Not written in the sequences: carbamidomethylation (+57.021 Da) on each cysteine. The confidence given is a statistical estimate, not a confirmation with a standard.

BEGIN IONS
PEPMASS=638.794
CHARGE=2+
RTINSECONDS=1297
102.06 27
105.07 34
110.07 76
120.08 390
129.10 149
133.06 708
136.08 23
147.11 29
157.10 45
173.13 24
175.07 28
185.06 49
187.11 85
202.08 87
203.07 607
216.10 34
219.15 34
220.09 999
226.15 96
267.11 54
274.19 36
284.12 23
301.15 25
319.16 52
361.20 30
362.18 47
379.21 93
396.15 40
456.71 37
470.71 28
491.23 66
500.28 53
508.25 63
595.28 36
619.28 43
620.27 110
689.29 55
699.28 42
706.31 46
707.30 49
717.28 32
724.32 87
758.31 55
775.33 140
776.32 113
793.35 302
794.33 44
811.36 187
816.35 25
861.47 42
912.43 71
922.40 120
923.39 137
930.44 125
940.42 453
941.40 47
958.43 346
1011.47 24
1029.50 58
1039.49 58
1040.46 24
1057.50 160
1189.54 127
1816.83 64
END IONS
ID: QLHEESSFVSN
Confidence: secure, 99%
Elemental formula: C54H81N15O21
Bond coverage: 7 of 10
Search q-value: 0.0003
Protein: Translation elongation factor IF5A C-terminal domain-containing protein (SMACR_01601, A0A8S8ZZ67)
Protein's organism: Sordaria macrospora
Precursor neutral mass: 1275.573 Da
Residues whose order the peaks leave open: Q1-H3, E5-S6
Ions assigned:
133.06,y1
220.09,y2
319.16,y3
379.21,b3
508.25,b4
724.32,b6
811.36,b7
958.43,b8
1057.50,b9
202.08,y2-H2O
203.07,y2-NH3
301.15,y3-H2O
361.20,b3-H2O
362.18,b3-NH3
491.23,b4-NH3
619.28,b5-H2O
620.27,b5-NH3
706.31,b6-H2O
707.30,b6-NH3
793.35,b7-H2O
794.33,b7-NH3
940.42,b8-H2O
941.40,b8-NH3
470.71,b8-H2O²⁺
1039.49,b9-H2O
1040.46,b9-NH3
1029.50,a9
175.07,int(SS)
187.11,int(VS)
267.11,int(HE)
396.15,int(HEE)
102.06,imm(E)
110.07,imm(H)
120.08,imm(F)

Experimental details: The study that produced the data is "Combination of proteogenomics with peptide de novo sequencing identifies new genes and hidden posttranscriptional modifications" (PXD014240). Organism of origin: Sordaria macrospora. Sample details: strain: R19027 (wild type); genotype: wild type; genome: PRJNA391581; material: mycelium; time: 7 days; medium: BMM liquid medium; method: trypsin digestion, pH 8. Protein digestion was performed with trypsin.